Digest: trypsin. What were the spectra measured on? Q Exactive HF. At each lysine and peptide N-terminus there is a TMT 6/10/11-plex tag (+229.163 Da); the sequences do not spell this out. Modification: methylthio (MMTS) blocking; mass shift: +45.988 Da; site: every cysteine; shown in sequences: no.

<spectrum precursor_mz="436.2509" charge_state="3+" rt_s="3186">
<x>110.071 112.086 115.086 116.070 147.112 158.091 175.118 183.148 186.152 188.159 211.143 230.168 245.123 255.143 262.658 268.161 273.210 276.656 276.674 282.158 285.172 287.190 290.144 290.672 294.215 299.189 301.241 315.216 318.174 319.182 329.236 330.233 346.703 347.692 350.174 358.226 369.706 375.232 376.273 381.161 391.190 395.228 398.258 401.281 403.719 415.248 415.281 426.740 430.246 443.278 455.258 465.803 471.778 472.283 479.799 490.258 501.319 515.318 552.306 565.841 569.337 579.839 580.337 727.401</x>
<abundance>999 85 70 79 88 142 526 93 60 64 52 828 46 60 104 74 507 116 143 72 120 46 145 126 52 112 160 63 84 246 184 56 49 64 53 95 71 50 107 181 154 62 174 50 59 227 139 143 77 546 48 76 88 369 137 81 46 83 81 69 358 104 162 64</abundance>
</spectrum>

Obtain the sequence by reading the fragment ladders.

Precursor: m/z 436.2509; charge: 3+; neutral mass: 1305.731 Da.

y series from the C-terminal end, starting value H2O + H+ (19.018):
y1 175.118: +156.100 = R
y3 375.232: +200.114 = a gap that could be L/I + S, or T + V
y4 472.283: +97.051 = P
y5 569.337: +97.054 = P
y7 727.401: +158.064 = a gap that could be A + S, or G + T
Last y ion to MH+: 579.34 = an unassigned stretch

In the b series, reading runs from the N-terminus and begins at a proton (1.007):
b1 329.236: +328.229 = V with the terminal +229.16
b2 443.278: +114.042 = N
b3 580.337: +137.059 = H

Together the steps give VNH(158.064 Da)PP(200.114 Da)R, with each open stretch written as its mass.

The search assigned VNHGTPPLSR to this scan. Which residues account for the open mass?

The gap of 158.064 is GT, calculated 158.069.
The gap of 200.114 is LS, calculated 200.116.
Calculated mass 1305.736 Da; observed 1305.731 Da.

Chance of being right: 0.99
Fragment matches:
* 175.118 = y1
* 375.232 = y3
* 472.283 = y4
* 569.337 = y5
* 285.172 = y5 2+
* 727.401 = y7
* 329.236 = b1
* 443.278 = b2
* 580.337 = b3
* 290.672 = b3 2+
* 319.182 = b4 2+
* 369.706 = b5 2+
* 158.091 = y1-NH3
* 245.123 = y2-NH3
* 455.258 = y4-NH3
* 552.306 = y5-NH3
* 276.656 = y5-NH3 2+
* 282.158 = b3-NH3 2+
* 301.241 = a1
* 415.281 = a2
* 430.246 = precursor-H2O 3+
* 183.148 = int PL-CO
* 211.143 = int PL
* 395.228 = int PPLS
* 110.071 = H immonium
* 112.086 = R-NH3 immonium
* 230.168 = tag ion